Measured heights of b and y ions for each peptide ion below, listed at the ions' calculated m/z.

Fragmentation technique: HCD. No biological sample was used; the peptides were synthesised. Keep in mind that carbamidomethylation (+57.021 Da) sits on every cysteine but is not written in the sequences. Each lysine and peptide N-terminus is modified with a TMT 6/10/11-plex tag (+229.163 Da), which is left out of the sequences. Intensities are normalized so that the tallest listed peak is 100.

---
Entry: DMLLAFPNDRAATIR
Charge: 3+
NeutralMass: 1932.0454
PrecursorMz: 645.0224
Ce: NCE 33
msms:
  344.217: 100  # y6++
  175.119: 77  # y1
  773.443: 49  # b5
  702.406: 33  # b4
  589.322: 31  # b3
  345.197: 22  # b1
  823.432: 19  # b13++
  794.935: 18  # y14++
  476.238: 14  # b2
  507.278: 14  # y9++
  920.511: 14  # b6
  672.873: 13  # y12++
  879.974: 13  # b14++
  531.325: 12  # y5
  616.331: 12  # y11++
  729.415: 9  # y13++
  580.812: 8  # y10++
  401.730: 6  # y7++
  701.871: 6  # b10++
  288.203: 4  # y2
  460.288: 4  # y4
  772.908: 4  # b12++
  1246.634: 4  # b9
  389.251: 3  # y3
  687.426: 3  # y6
  737.390: 2  # b11++
  1013.549: 2  # y9

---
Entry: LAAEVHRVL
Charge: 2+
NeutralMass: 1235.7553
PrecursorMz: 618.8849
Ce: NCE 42
msms:
  614.371: 100  # b4
  713.440: 57  # b5
  343.254: 42  # b1
  414.291: 28  # b2
  894.516: 27  # y8
  485.328: 26  # b3
  623.399: 23  # y5
  503.803: 19  # b7++
  387.271: 15  # y3
  850.498: 15  # b6
  524.330: 14  # y4
  231.170: 13  # y2
  823.478: 11  # y7
  425.753: 10  # b6++
  752.441: 5  # y6
  553.338: 2  # b8++

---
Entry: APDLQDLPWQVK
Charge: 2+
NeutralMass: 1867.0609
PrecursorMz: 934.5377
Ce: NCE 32
msms:
  886.535: 100  # y5
  869.457: 90  # b6
  301.207: 80  # b1
  513.287: 60  # b3
  376.276: 54  # y1
  982.541: 51  # b7
  999.619: 48  # y6
  475.344: 29  # y2
  1567.868: 23  # y11
  603.403: 22  # y3
  1355.788: 17  # y9
  626.371: 13  # b4
  754.430: 13  # b5
  1114.646: 13  # y7
  784.438: 9  # y11++
  789.482: 8  # y4
  1393.731: 8  # b10
  1242.704: 7  # y8
  1492.800: 7  # b11
  1265.673: 6  # b9
  1079.593: 4  # b8
  398.260: 2  # b2
  1470.815: 1  # y10

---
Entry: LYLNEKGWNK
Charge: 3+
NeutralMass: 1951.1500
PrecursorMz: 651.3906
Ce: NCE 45
msms:
  343.254: 100  # b1
  506.318: 67  # b2
  733.419: 57  # y4
  490.319: 35  # y2
  376.276: 32  # y1
  619.402: 28  # b3
  862.487: 21  # b5
  676.398: 13  # y3
  610.376: 5  # b6++
  545.842: 4  # y5++
  723.927: 4  # y8++
  638.887: 3  # b7++
  1276.767: 3  # b7
  667.385: 2  # y7++

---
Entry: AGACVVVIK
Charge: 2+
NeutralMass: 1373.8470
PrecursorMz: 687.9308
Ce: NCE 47
msms:
  589.297: 100  # b4
  376.276: 73  # y1
  688.365: 57  # b5
  358.229: 55  # b2
  301.207: 52  # b1
  429.266: 52  # b3
  787.433: 36  # b6
  489.360: 33  # y2
  588.428: 20  # y3
  886.502: 10  # b7
  687.497: 8  # y4
  786.565: 1  # y5
  999.586: 1  # b8